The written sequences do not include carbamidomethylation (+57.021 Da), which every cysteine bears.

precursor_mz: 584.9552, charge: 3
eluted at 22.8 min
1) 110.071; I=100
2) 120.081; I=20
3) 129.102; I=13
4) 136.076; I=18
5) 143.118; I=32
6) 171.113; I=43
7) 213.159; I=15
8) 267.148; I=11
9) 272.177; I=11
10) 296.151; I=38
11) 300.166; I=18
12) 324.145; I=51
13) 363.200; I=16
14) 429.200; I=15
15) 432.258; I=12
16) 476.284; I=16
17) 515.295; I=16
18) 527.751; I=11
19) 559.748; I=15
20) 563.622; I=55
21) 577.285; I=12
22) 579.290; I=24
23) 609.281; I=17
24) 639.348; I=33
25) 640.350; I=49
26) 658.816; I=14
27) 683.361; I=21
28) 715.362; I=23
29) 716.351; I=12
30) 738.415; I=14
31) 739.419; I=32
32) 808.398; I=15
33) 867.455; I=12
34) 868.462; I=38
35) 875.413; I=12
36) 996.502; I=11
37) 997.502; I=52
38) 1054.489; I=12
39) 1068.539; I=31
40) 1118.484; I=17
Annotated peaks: y4 (432.258), y5 +M[Oxidation] (579.290), y6 +H (716.351), y10 (1118.484), y10 2+ (559.748), y11 2+ +V (609.281), y12 2+ +V (658.816), y13 2+ +L (715.362), y14 2+ +W (808.398), b2 +HW (324.145), y5-CH4SO (515.295), y10-CH4SO (1054.489), y10-CH4SO 2+ (527.751), y11-CH4SO 2+ (577.285), y13-CH4SO 2+ (683.361), a2 (296.151), p-CH4SO 3+ (563.622), Imm-H (110.071)
First choice: HWLVVTEDGHM[Oxidation]VTGR
Confidence: 0.99
Monoisotopic mass: 1751.8413 Da
Error: +1.4 ppm
Explained intensity: 48%
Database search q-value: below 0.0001
Order not shown by the fragments: T6-G9, V12-R15
Likely also present: VAEEVYLSTR, 2+, precursor 583.80. Ions: b2 (171.113), y3 (363.200), b4 (429.200), y4 (476.284), y5 (639.348), y6 (738.415), y7 (867.455), y8 (996.502)

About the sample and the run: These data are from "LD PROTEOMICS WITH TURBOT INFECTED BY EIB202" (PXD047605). Species sampled: Scophthalmus maximus. The sample: material: liver lipid droplets; time: 48 hours post-injection; treatment: PBS injection (control). Proteins were proteolysed with trypsin. Data were collected with HCD fragmentation on Q Exactive HF.